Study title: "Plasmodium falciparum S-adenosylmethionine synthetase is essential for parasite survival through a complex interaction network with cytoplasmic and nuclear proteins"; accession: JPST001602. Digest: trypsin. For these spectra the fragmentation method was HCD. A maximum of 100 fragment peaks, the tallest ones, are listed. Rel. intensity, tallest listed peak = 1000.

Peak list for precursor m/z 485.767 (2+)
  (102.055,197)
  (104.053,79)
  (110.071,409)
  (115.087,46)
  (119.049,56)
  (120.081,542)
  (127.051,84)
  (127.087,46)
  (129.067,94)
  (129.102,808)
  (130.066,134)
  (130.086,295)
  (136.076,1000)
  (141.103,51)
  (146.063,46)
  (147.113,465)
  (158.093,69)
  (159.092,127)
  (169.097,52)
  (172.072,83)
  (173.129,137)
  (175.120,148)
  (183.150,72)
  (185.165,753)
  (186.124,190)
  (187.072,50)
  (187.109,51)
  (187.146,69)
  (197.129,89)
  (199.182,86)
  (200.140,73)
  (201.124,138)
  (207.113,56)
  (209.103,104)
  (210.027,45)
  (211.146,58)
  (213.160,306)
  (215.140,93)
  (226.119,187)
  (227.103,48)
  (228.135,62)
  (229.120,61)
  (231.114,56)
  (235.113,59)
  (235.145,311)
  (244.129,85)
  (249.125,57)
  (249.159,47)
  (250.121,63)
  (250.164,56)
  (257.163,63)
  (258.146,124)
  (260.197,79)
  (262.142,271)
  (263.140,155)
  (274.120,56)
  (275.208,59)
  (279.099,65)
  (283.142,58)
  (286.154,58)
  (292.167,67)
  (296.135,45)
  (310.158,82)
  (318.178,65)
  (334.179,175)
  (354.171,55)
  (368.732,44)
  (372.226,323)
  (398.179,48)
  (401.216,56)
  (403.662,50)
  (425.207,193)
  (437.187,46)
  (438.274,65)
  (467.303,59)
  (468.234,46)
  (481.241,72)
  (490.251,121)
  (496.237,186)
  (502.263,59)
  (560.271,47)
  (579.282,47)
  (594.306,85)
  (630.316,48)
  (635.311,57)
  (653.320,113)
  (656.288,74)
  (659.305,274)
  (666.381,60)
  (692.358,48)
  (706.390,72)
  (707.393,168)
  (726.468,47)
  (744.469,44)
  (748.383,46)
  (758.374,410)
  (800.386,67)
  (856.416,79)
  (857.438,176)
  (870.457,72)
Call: IVVYAYDK, 99%
Modifications: none
Elemental formula: C47H71N9O13
Monoisotopic mass: 969.5171 Da
Precursor neutral mass: 969.519 Da
Fragment annotation:
  147.113 y1 +K
  262.142 y2 +D
  425.207 y3 +Y
  496.237 y4 +A
  659.305 y5 +Y
  758.374 y6 +V
  857.438 y7 +V
  213.160 b2 +IV
  129.102 y1-H2O
  130.086 y1-NH3
  244.129 y2-H2O
  185.165 a2
  334.179 int VYA
  136.076 immonium Y